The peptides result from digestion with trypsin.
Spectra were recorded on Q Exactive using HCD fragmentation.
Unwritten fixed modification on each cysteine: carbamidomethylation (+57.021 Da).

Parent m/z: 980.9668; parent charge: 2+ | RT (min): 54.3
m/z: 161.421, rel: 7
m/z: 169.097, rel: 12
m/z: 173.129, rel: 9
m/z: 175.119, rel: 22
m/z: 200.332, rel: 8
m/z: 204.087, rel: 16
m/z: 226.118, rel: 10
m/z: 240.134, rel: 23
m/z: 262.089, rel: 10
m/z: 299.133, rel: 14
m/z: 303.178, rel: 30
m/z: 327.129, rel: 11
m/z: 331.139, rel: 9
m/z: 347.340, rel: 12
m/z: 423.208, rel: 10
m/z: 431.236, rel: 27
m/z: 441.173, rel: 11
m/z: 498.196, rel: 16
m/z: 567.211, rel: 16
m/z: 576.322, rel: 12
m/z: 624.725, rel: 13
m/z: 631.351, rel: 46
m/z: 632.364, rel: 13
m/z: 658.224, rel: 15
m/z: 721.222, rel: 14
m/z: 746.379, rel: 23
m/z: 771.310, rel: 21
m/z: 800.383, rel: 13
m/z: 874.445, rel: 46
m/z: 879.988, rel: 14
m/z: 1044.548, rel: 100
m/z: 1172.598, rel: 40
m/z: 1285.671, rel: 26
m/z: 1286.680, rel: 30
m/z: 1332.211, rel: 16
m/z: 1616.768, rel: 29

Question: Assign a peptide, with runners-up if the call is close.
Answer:
- ESGAGGGCLQGLQDSLQQR (0.99)

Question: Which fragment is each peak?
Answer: y9 = 1044.548; y5 = 631.351; y7 = 874.445; y10 = 1172.598; y11+i = 1286.680; y2 = 303.178; y15 = 1616.768; y3 = 431.236; y11 = 1285.671; y6 = 746.379; y1 = 175.119; b9-H2O = 771.310; b7-H2O = 498.196; b8-H2O = 658.224; y15-NH3²⁺ = 800.383; b4-H2O = 327.129; b6-H2O = 441.173

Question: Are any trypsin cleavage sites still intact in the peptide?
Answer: None present.

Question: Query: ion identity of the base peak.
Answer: The m/z 1044.548 peak is y9, meaning the last 9 residues (GLQDSLQQR), charge 1+.

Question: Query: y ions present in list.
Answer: y1, y2, y3, y5, y6, y7, y9, y10, y11 and y15.